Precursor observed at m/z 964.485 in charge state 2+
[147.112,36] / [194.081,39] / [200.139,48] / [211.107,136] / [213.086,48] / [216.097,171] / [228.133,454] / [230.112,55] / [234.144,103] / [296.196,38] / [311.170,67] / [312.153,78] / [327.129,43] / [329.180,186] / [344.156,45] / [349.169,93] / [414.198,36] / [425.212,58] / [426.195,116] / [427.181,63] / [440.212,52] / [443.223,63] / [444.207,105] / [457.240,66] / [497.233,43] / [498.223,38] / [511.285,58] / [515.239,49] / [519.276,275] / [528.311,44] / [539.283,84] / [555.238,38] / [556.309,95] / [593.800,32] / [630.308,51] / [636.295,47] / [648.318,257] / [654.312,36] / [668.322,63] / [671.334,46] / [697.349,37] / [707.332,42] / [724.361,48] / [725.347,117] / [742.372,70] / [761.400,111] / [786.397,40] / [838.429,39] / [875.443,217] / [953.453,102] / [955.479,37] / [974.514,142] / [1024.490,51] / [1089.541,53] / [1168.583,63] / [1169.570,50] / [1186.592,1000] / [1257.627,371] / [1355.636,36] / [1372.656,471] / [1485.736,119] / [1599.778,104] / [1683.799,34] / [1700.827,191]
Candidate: VQTNLDAPDVNIEGLDSK, 99%
Modified residues: none; Molecular formula: C81H134N22O32; Matched intensity: 88%; Cleavages seen: 15 of 17; Protein match: AHNAK nucleoprotein (AHNAK, A0A8C0MJ24); Protein positions: 5409-5426; Organism: Canis lupus; Order not fixed by the main ion series: V1-Q2, G14-L15
Labelled peaks:
147.112 → y1+
200.139 → a2+
211.107 → b2-NH3+
213.086 → internal PD
216.097 → internal TN
228.133 → b2+
230.112 → internal QT
234.144 → y2+
311.170 → b3-H2O+
312.153 → b3-NH3+
329.180 → b3+
344.156 → internal QTN
349.169 → y3+
414.198 → internal NLDA
425.212 → b4-H2O+
426.195 → b4-NH3+
443.223 → b4+
444.207 → internal TNLD
457.240 → internal QTNL
519.276 → y5+
528.311 → a5+
539.283 → b5-NH3+
556.309 → b5+
593.800 → y11++
630.308 → y6-H2O+
648.318 → y6+
654.312 → b6-NH3+
668.322 → internal PDVNIE
671.334 → b6+
724.361 → b7-H2O+
725.347 → b7-NH3+
742.372 → b7+
761.400 → y7+
875.443 → y8+
955.479 → precursor-H2O++
974.514 → y9+
1089.541 → y10+
1168.583 → y11-H2O+
1169.570 → y11-NH3+
1186.592 → y11+
1257.627 → y12+
1355.636 → y13-NH3+
1372.656 → y13+
1485.736 → y14+
1599.778 → y15+
1683.799 → y16-NH3+
1700.827 → y16+

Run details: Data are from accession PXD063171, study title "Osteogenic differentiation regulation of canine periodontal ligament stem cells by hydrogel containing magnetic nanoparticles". Sample source (organism): Canis lupus lupus. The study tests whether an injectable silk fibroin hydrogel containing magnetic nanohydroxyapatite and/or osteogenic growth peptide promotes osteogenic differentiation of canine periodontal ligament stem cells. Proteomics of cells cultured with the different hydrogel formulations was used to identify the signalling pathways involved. Sample conditions: material: periodontal ligament stem cells. Proteolysis was carried out with trypsin. Spectra from Q Exactive.